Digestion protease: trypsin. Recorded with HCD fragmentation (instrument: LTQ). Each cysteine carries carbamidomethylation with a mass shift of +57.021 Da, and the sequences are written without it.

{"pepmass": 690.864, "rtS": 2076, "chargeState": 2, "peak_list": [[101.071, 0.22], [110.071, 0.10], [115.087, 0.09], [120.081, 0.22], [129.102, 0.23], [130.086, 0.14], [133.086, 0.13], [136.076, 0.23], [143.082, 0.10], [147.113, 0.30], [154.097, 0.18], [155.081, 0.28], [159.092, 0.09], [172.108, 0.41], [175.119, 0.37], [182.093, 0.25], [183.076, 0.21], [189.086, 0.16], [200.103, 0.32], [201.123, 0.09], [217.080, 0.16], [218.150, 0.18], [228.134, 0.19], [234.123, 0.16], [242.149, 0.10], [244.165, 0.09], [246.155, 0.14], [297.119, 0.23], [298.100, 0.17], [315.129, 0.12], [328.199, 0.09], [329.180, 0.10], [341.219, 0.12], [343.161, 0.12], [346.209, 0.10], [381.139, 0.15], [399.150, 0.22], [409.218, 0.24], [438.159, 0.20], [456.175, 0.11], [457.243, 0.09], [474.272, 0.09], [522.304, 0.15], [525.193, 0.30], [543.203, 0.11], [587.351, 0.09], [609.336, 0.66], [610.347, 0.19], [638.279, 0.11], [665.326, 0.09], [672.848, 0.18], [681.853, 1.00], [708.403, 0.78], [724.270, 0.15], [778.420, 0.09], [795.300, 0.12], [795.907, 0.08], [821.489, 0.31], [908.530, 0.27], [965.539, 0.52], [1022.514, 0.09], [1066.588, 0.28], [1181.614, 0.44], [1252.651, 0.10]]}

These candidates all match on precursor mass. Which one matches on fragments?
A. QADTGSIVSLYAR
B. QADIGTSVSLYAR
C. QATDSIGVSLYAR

Final answer: A, QADTGSIVSLYAR. b and y ions matched: 13 for A, 11 for B and 10 for C.

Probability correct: 0.90
Fragment ions: 101.07 a1, 136.08 immonium Y, 172.11 a2, 175.12 y1, 182.09 b2-H2O, 183.08 b2-NH3, 189.09 internal-DT-CO, 200.10 b2, 201.12 internal-SI, 217.08 internal-DT, 246.16 y2, 297.12 b3-H2O, 298.10 b3-NH3, 315.13 b3, 399.15 b4-NH3, 409.22 y3, 456.18 b5-NH3, 474.27 y9-H2O++, 522.30 y4, 543.20 b6-NH3, 609.34 y5, 681.85 p-H2O++, 708.40 y6, 821.49 y7, 965.54 y9, 1066.59 y10, 1181.61 y11, 1252.65 y12